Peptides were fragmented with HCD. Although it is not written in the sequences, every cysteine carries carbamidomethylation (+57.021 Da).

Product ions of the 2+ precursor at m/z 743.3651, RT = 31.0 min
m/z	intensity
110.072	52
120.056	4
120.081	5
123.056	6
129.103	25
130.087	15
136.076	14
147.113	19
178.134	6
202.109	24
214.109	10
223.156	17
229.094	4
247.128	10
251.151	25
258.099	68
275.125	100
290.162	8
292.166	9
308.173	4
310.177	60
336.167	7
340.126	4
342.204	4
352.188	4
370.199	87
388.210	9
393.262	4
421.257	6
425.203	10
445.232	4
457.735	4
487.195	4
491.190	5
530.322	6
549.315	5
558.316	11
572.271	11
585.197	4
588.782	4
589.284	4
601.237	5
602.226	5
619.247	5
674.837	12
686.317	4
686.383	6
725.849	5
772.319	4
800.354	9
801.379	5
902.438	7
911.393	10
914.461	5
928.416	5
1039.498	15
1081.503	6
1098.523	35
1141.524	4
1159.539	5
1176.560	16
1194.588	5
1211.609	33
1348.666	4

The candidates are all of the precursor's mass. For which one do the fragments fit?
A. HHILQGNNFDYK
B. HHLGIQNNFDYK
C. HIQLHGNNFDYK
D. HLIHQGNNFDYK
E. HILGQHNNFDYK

Final answer: B, HHLGIQNNFDYK.

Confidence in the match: 0.99
Peak identities: immonium H = 110.072; immonium F = 120.081; y1-H2O = 129.103; y1-NH3 = 130.087; immonium Y = 136.076; y1 = 147.113; HL-CO internal = 223.156; NN internal = 229.094; a2 = 247.128; HL internal = 251.151; b2 = 275.125; y2-H2O = 292.166; HLG internal = 308.173; y2 = 310.177; b3-H2O = 370.199; b3 = 388.210; HLGI internal = 421.257; y3 = 425.203; b4 = 445.232; b8++ = 457.735; NNFD internal = 491.190; a5 = 530.322; b5 = 558.316; y4 = 572.271; b10++ = 588.782; b10++ iso1 = 589.284; y11++ = 674.837; y5 = 686.317; y6 = 800.354; y7-NH3 = 911.393; b8 = 914.461; y7 = 928.416; y9-NH3 = 1081.503; y9 = 1098.523; b10-NH3 = 1159.539; b10 = 1176.560; y10-NH3 = 1194.588; y10 = 1211.609; y11 = 1348.666